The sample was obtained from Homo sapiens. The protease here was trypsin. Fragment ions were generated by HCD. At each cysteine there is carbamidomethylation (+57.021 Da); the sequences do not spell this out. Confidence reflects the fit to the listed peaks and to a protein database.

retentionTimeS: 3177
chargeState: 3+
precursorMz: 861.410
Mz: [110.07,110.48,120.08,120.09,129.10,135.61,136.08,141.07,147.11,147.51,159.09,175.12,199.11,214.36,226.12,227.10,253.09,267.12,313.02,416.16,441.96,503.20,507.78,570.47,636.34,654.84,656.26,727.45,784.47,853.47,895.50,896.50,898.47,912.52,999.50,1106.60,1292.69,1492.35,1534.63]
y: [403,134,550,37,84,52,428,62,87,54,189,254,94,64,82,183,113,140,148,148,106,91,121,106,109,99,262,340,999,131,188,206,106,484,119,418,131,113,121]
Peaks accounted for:
y1: 175.12
y6: 727.45
y7: 784.47
y10: 1106.60
y11: 1292.69
y8-17: 895.50
int(PQ): 226.12
int(DH): 253.09
int(DHY): 416.16
immonium H: 110.07
immonium F: 120.08
immonium Y: 136.08
immonium W: 159.09
y8-17 M+1: 896.50
Likeliest peptide: (carb)-DFVDHYNGWIWGHQGPQLLTR
Reliability: 90%
Modified residues: carbamylation on the N-terminus; Molecular formula: C119H164N34O32; Bonds covered: 5 of 20; Protein match: Lactosylceramide 4-alpha-galactosyltransferase (A4GALT, Q9NPC4); Residues: 236-256; Residues the ladder does not order: D1-I10, G12-Q14, P16-T20